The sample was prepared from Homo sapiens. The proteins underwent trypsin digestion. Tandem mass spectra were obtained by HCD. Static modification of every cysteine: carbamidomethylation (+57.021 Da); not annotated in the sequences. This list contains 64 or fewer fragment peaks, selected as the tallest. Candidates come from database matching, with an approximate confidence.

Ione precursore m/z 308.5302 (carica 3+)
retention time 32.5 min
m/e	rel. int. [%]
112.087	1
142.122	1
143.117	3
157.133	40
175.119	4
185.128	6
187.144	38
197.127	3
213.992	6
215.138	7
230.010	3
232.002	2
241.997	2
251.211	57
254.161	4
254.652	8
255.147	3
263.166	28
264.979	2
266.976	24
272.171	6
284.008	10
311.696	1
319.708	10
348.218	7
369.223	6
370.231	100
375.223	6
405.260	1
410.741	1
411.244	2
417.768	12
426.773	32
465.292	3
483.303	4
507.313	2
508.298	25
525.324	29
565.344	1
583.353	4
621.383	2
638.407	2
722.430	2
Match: ALTLPRPR (prob. 99%)
Error: -2.7 ppm
Backbone bonds with an ion: 6 of 7
Protein: Zinc finger protein 462 (ZNF462, Q96JM2)
Position in protein: 2109-2116
Residues whose order the peaks leave open: P5-R6
Annotated peaks: y1 +R at 175.119; y2 +P at 272.171; y4 +PR at 525.324; y4++ at 263.166; y5 +L at 638.407; y5++ at 319.708; y6++ +T at 370.231; y7++ +L at 426.773; b2 +AL at 185.128; y2-H2O at 254.161; y2-NH3 at 255.147; y3-NH3 at 411.244; y4-H2O at 507.313; y4-NH3 at 508.298; y4-NH3++ at 254.652; y5-NH3 at 621.383; y6-NH3 at 722.430; y7-H2O++ at 417.768; a2 at 157.133; internal LT-CO at 187.144; internal LT-H2O at 197.127; internal LT at 215.138; imm R-NH3 at 112.087